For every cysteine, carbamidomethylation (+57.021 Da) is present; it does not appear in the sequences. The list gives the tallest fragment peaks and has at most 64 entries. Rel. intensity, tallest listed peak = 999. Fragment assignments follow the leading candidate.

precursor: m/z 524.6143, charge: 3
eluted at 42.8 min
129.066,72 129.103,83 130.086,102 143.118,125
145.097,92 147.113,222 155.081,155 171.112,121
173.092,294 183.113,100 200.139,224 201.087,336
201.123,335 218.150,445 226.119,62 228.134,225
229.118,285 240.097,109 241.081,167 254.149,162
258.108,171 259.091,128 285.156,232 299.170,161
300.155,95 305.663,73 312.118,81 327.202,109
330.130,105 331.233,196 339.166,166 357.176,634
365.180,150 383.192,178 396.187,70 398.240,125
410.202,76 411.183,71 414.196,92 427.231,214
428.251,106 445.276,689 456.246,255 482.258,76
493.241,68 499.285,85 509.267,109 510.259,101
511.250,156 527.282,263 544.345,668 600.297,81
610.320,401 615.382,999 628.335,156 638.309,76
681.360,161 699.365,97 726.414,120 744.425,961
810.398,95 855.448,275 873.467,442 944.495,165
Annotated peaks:
y1	147.113
y2	218.150
y3	331.233
y4	445.276
y5	544.345
y6	615.382
y7	744.425
y8	873.467
b2	229.118
b3	357.176
b4	456.246
b5	527.282
b6	628.335
b7	699.365
y1-H2O	129.103
y1-NH3	130.086
y2-H2O	200.139
y4-NH3	428.251
y7-H2O	726.414
y8-H2O	855.448
b3-H2O	339.166
b5-H2O	509.267
b5-NH3	510.259
b6-H2O	610.320
b7-H2O	681.360
b8-H2O	810.398
a2	201.123
a5	499.285
int VA-CO	143.118
int AT-CO	145.097
int AT-H2O	155.081
int VA	171.112
int AT	173.092
int AE	201.087
int QV	228.134
int EQ-H2O	240.097
int EE-H2O	241.081
int EQ	258.108
int EE	259.091
int AVN	285.156
int QVA	299.170
int EAV	300.155
int AEE-H2O	312.118
int VNI	327.202
int AEE	330.130
int AVNI	398.240
int EAVN	414.196
What it could be:
1. VEQVATAEEAVNIAK | 0.99
Calculated mass: 1570.8203 Da
Matched intensity: 86%
Backbone bonds with an ion: 13 of 14
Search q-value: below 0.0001
Protein: Mucin-7 protein (SMACR_00497, A0A8S9A2Q8)
Taxon: Sordaria macrospora

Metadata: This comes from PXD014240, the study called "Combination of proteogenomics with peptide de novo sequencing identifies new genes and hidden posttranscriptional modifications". Material from Sordaria macrospora was analysed. Experimental condition: strain: R19027 (wild type); genotype: wild type; genome: PRJNA391581; material: mycelium; time: 7 days; medium: BMM liquid medium; method: trypsin digestion, pH 8. Digested with trypsin.